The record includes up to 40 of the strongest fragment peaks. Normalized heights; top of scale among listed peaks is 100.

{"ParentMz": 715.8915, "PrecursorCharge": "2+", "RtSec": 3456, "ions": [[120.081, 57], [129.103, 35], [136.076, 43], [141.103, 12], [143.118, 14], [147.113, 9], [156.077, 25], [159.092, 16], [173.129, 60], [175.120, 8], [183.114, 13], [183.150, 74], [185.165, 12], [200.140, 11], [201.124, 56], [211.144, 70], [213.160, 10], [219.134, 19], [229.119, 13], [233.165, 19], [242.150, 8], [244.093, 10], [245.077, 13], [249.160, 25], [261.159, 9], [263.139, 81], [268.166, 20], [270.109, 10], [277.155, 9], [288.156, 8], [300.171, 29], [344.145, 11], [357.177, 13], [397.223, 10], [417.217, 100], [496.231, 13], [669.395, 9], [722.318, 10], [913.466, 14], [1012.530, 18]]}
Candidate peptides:
1. AKNEILDEVISLS [85%]
Mods: none; Theoretical neutral mass: 1429.7664 Da; Backbone bonds with an ion: 5 of 12; Neutral mass: 1429.768 Da; Termini: one end was not made by the enzyme; Order not shown by the fragments: A1-K2, N3-L6, D7-E8, I10-S11, L12-S13
Fragment ions: {"219.134": "y2", "200.140": "b2", "669.395": "b6", "913.466": "b8", "1012.530": "b9", "201.124": "y2-H2O", "288.156": "y3-H2O", "183.114": "b2-NH3"}

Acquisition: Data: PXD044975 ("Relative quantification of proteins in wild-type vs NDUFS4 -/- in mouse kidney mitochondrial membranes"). Material from Mus musculus was analysed. Conditions of this sample: material: kidney mitochondrial membranes; genotype: Ndufs4 knockout (-/-); health: Leigh syndrome model; time: age 4-5 weeks. Proteolysis: trypsin. Recorded with HCD fragmentation (instrument: Q Exactive HF).